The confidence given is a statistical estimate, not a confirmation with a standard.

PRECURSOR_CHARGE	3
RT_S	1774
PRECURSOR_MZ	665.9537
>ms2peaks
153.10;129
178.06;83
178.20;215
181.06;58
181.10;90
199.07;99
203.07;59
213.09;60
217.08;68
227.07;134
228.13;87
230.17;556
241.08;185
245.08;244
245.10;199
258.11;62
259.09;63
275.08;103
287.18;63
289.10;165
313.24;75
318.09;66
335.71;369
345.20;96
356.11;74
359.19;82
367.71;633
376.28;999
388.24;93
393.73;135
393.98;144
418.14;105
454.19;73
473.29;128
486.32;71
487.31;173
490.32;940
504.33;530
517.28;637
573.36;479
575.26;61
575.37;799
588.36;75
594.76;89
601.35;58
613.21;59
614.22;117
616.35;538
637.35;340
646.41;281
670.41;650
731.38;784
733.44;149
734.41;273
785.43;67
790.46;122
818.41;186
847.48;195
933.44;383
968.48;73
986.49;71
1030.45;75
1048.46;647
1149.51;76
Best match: EDLNC(cam)QEEEDPM(ox)NK(tmt) (confidence 90%)
Modifications: carbamidomethylation on C5, oxidation on M12 and a TMT 6/10/11-plex tag on K14
Backbone bonds with an ion: 5 of 13
Protein match: Eukaryotic translation initiation factor 3 subunit G (Eif3g, Q9Z1D1)
Taxon: Mus musculus
Precursor neutral mass: 1994.839 Da
Order not fixed by the main ion series: E1-D2, L3-D10
Explained peaks: y1 376.28, y2 490.32, y3 637.35, y4 734.41, y4++ 367.71, b2 245.08, y2-NH3 473.29, y3-CH4SO 573.36, y4-CH4SO 670.41, y4-CH4SO++ 335.71, y4-NH3++ 359.19, y5-CH4SO 785.43, b2-H2O 227.07, b4-H2O 454.19, b5-H2O 614.22, a2 217.08, internal C(cam)QE 418.14, tag ion 230.17

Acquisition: Taxon: Mus musculus. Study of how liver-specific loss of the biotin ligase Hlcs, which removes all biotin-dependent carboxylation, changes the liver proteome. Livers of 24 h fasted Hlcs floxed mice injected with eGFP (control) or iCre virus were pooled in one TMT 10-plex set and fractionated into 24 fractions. Cleaved with trypsin. The spectra come from Orbitrap Fusion Lumos, and fragmentation was by HCD.